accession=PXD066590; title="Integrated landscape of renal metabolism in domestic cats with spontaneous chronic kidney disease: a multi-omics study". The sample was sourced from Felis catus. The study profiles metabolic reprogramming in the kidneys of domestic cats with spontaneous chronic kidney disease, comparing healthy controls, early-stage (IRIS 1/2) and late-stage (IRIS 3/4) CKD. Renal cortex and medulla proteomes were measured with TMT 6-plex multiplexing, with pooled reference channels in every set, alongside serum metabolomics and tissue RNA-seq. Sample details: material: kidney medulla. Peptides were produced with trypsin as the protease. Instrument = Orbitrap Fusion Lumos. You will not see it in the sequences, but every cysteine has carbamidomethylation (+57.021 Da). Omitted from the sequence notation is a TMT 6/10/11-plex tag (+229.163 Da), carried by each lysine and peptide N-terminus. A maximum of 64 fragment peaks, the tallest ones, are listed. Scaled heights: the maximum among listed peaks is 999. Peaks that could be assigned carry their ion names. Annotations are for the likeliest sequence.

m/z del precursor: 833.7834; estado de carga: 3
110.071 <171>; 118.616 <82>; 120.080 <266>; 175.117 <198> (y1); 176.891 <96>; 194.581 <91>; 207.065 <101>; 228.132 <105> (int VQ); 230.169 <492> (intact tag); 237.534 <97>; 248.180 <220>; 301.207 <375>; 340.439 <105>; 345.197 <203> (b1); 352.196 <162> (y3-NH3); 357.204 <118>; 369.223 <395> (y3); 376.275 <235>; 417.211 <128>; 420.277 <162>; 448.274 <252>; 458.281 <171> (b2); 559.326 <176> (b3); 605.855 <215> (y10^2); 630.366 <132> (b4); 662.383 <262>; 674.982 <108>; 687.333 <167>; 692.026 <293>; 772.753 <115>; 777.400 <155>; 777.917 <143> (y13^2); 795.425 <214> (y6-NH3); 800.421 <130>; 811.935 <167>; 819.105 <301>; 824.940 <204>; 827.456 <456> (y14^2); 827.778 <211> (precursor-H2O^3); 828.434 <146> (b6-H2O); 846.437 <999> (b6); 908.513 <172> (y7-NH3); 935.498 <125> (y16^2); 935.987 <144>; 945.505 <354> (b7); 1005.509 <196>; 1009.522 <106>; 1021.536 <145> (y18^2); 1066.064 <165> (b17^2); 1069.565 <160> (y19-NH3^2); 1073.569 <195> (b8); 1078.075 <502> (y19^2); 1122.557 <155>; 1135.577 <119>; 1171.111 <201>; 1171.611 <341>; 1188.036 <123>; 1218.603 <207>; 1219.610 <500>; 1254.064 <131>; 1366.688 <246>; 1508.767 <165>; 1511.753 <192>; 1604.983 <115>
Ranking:
1. DLTATDVQSETALLTWRPPR (high, 99%)
Mods: only the fixed ones | Elemental formula: C107[13C]4H180N29[15N]O35 | Mass error: -1.9 ppm | Matched intensity: 46% | Cleavages seen: 10 of 19 | Source protein: Tenascin C (TNC, A0ABI7X4E5) | Protein positions: 1983-2002 | Taxon: Felis catus